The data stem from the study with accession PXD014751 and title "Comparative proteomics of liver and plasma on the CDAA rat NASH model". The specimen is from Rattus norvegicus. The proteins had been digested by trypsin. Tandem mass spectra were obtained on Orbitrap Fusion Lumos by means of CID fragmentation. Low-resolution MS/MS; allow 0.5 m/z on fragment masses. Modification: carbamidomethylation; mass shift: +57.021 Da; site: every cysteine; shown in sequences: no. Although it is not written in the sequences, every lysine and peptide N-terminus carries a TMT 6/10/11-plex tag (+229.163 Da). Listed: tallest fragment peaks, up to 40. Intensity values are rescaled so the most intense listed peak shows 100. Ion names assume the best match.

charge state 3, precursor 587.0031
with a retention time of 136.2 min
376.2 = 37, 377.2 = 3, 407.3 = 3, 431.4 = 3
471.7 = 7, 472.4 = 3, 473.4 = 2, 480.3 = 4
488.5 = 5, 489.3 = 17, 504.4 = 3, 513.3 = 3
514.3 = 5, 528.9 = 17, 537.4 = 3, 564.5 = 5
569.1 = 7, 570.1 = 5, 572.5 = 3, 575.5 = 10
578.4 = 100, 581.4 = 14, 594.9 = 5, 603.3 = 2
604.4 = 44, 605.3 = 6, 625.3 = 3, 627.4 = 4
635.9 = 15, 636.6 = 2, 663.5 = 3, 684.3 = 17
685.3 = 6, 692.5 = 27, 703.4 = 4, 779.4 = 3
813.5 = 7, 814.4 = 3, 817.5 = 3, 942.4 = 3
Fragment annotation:
m/z 376.2: y1
m/z 489.3: y2
m/z 604.4: y3
m/z 703.4: y4
m/z 817.5: y5
m/z 514.3: b3
m/z 684.3: b5
m/z 813.5: b6
m/z 407.3: b6 2+
m/z 942.4: b7
m/z 528.9: b8 2+
m/z 578.4: b9 2+
m/z 635.9: b10 2+
m/z 692.5: b11 2+
m/z 581.4: prec-H2O 3+
m/z 377.2: y1 13C
m/z 605.3: y3 13C
m/z 814.4: b6 13C
First choice: GNIAVEENVDLK
Reliability: 0.99
PTMs: only the fixed ones
Bonds covered: 8 of 11
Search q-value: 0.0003
Protein match: Dolichyl-diphosphooligosaccharide--protein glycosyltransferase subunit 1 (Rpn1, P07153)
Location: 238-249
Species: Rattus norvegicus
Neutral mass: 1757.987 Da
Cleavage: one end was not made by the enzyme
Order not fixed by the main ion series: G1-I3, A4-V5